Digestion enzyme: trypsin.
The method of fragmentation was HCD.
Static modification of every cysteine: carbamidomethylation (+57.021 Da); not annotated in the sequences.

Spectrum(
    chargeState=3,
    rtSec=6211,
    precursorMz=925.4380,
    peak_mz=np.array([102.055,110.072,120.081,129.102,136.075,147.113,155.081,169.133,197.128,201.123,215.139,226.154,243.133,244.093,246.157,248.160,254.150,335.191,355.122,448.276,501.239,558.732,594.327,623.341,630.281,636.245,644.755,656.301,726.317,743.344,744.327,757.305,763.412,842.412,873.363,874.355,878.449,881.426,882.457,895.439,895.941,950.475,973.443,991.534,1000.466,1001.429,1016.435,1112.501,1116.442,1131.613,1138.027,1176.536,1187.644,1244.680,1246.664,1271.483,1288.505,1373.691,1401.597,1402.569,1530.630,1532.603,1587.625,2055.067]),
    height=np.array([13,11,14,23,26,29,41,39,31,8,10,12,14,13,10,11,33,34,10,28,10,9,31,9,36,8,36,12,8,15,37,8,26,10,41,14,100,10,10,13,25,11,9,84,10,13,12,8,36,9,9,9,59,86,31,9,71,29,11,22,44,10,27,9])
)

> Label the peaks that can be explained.
102.055 -> Imm-E | 129.102 -> y1-H2O | 147.113 -> y1 | 155.081 -> internal GP | 169.133 -> internal PV-CO | 197.128 -> internal PV | 201.123 -> internal LS | 215.139 -> internal LE-CO | 243.133 -> internal LE | 244.093 -> internal NE | 248.160 -> y2 | 254.150 -> internal GPV | 335.191 -> y3 | 448.276 -> y4 | 501.239 -> b4 | 558.732 -> b9++ | 594.327 -> y11++ | 630.281 -> b5 | 636.245 -> b11-NH3++ | 644.755 -> b11++ | 726.317 -> b6-H2O | 744.327 -> b6 | 757.305 -> b13-NH3++ | 763.412 -> y7 | 873.363 -> b7 | 878.449 -> y8 | 991.534 -> y9 | 1001.429 -> b8 | 1116.442 -> b9 | 1187.644 -> y11 | 1244.680 -> y12 | 1271.483 -> b11-NH3 | 1288.505 -> b11 | 1373.691 -> y13 | 1401.597 -> b12 | 1530.630 -> b13 | 1587.625 -> b14

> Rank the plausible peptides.
1) TRNEENEQDGDLEGPVIDESVLSTK (almost certain)

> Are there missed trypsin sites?
1, on the C-terminal side of R2.

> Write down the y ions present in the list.
y1, y2, y3, y4, y7, y8, y9, y11, y12 and y13.